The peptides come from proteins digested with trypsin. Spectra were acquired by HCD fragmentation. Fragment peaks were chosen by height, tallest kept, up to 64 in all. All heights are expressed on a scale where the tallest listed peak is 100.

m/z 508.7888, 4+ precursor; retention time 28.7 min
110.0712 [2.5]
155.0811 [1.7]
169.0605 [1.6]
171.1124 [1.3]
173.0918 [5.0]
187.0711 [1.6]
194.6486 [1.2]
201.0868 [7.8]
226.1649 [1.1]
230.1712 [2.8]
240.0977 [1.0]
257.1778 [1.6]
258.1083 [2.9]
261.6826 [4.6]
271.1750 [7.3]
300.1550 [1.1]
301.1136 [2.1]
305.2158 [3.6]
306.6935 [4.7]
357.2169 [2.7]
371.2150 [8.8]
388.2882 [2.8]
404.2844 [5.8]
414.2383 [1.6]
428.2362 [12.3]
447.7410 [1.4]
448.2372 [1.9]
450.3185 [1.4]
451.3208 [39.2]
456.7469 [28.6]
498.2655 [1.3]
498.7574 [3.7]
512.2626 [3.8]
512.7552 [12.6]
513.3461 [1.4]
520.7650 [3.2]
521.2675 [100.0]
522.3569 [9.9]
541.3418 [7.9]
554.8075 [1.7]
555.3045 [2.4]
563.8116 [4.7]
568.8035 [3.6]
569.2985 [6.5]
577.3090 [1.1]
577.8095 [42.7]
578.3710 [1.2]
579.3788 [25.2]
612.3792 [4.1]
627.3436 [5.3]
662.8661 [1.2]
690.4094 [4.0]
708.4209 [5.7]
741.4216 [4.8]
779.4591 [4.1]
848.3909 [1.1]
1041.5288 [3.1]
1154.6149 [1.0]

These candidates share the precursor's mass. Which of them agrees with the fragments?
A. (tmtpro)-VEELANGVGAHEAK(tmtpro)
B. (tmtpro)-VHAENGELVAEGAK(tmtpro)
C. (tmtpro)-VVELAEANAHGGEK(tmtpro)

B

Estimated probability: 99%
Identified fragments:
| m/z | ion |
|---|---|
| 110.0712 | imm. H |
| 169.0605 | internal-GE-18 |
| 171.1124 | internal-VA |
| 173.0918 | internal-AE-28 |
| 187.0711 | internal-GE |
| 201.0868 | internal-AE |
| 226.1649 | y1^2 |
| 240.0977 | internal-AEG-18 |
| 258.1083 | internal-AEG |
| 261.6826 | y2^2 |
| 271.1750 | b2^2 |
| 300.1550 | internal-GEL |
| 301.1136 | internal-ENG |
| 305.2158 | whole tag |
| 306.6935 | b3^2 |
| 371.2150 | b4^2 |
| 404.2844 | b1 |
| 428.2362 | b5^2 |
| 447.7410 | b6-18^2 |
| 448.2372 | b6-17^2 |
| 451.3208 | y1 |
| 456.7469 | b6^2 |
| 512.2626 | b7-18^2 |
| 512.7552 | b7-17^2 |
| 513.3461 | a2 |
| 521.2675 | b7^2 |
| 522.3569 | y2 |
| 541.3418 | b2 |
| 568.8035 | b8-18^2 |
| 569.2985 | b8-17^2 |
| 577.8095 | b8^2 |
| 579.3788 | y3 |
| 612.3792 | b3 |
| 627.3436 | b9^2 |
| 662.8661 | b10^2 |
| 690.4094 | y4-18 |
| 708.4209 | y4 |
| 741.4216 | b4 |
| 779.4591 | y5 |
| 1041.5288 | b7 |
| 1154.6149 | b8 |